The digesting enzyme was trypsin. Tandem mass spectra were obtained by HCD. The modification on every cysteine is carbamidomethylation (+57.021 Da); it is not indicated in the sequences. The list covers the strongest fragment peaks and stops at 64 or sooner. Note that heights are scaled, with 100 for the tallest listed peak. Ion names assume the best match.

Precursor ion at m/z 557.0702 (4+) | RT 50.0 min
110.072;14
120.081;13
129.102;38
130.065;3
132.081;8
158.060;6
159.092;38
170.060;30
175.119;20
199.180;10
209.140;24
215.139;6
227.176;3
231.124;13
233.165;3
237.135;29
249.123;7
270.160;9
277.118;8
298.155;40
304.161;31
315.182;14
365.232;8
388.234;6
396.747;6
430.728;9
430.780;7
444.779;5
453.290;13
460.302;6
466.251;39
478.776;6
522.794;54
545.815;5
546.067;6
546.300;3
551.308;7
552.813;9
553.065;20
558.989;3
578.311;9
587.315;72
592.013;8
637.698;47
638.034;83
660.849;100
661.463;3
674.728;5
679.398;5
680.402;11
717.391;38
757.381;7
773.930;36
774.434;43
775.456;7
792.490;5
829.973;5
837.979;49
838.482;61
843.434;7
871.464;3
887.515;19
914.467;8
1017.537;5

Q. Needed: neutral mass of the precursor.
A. First m/z − 1.00728, then × 4: 2224.252 Da.

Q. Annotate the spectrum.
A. 175.119: y1+ | 304.161: y2+ | 430.728: y7++ | 466.251: y8++ | 522.794: y9++ | 587.315: y10++ | 660.849: y11++ | 717.391: y12++ | 773.930: y13++ | 837.979: y14++ | 558.989: y14+++ | 887.515: y15++ | 592.013: y15+++ | 637.698: y16+++ | 680.402: y17+++ | 315.182: b2+ | 551.308: b4+ | 679.398: b5+ | 792.490: b6+ | 396.747: b6++ | 453.290: b7++ | 843.434: y7-NH3+ | 914.467: y8-NH3+ | 578.311: y10-H2O++ | 298.155: b2-NH3+ | 775.456: b6-NH3+ | 388.234: b6-NH3++ | 444.779: b7-NH3++ | 552.813: prec-NH3++++ | 199.180: int(LL-CO) | 209.140: int(HV-CO) | 227.176: int(LL) | 237.135: int(HV) | 249.123: int(FE-CO) | 277.118: int(FE) | 365.232: int(KHV) | 110.072: imm(H) | 120.081: imm(F) | 159.092: imm(W) | 553.065: prec-NH3++++ M+1 | 638.034: y16+++ M+1 | 774.434: y13++ M+1 | 838.482: y14++ M+1

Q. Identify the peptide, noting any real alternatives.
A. WKHVKLLFEIASARIEER
Estimated confidence: high

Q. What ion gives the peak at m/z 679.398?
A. mz=679.398; ion=b5+; description=the first 5 residues (WKHVK), charge 1+